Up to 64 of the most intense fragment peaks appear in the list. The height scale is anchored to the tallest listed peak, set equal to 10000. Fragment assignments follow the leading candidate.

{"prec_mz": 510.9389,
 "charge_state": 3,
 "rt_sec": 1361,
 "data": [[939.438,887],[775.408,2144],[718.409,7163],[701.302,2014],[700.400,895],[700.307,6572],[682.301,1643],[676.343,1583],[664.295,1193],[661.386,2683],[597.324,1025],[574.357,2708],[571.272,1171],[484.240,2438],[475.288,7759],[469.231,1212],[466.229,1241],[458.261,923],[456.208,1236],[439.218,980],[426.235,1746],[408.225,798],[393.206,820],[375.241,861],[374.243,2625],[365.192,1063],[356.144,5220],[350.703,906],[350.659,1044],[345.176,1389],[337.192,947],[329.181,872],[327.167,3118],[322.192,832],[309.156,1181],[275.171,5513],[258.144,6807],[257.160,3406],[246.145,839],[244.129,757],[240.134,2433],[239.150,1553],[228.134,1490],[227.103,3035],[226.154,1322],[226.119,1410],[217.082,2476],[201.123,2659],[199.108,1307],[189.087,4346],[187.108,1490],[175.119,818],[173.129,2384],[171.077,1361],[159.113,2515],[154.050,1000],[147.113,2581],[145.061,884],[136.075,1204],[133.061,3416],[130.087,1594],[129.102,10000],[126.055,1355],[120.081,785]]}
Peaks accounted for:
y1-H2O: 129.102
y4: 475.288
y7: 718.409
y2-NH3: 258.144
b6: 700.307
y2: 275.171
PEE internal: 356.144
a2: 189.087
y2-H2O: 257.160
b3-H2O: 327.167
PE internal: 227.103
y5: 574.357
y6: 661.386
VT internal: 201.123
y3: 374.243
y1: 147.113
SV-CO internal: 159.113
b2: 217.082
EKPE internal: 484.240
VT-CO internal: 173.129
b6-H2O: 682.301
y1-NH3: 130.087
SV internal: 187.108
VQ internal: 228.134
GSV-H2O internal: 226.119
b3: 345.176
KP internal: 226.154
PE-CO internal: 199.108
PEEL internal: 469.231
b5: 571.272
b6^2+: 350.659
y4-NH3: 458.261
y7-H2O^2+: 350.703
y7-H2O: 700.400
b9-H2O: 939.438
GS internal: 145.061
TVQ internal: 329.181
y6-H2O^2+: 322.192
GSV internal: 244.129
Candidates, best first:
  SEKPEELGSVTVQK, probability 0.99
PTMs: none; Molecular formula: C65H111N17O25; Monoisotopic mass: 1529.7937 Da; Explained intensity: 76%; From protein: Mitochondrial carrier homolog 2 (Mtch2, Q791V5); Observed mass: 1529.795 Da; Termini: one end was not made by the enzyme

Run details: Organism(s): Mus musculus. The sample: material: kidney mitochondrial membranes; genotype: wild type; health: healthy; time: age 4-5 weeks. The digest was prepared with trypsin. Run on Q Exactive HF, fragmented with HCD.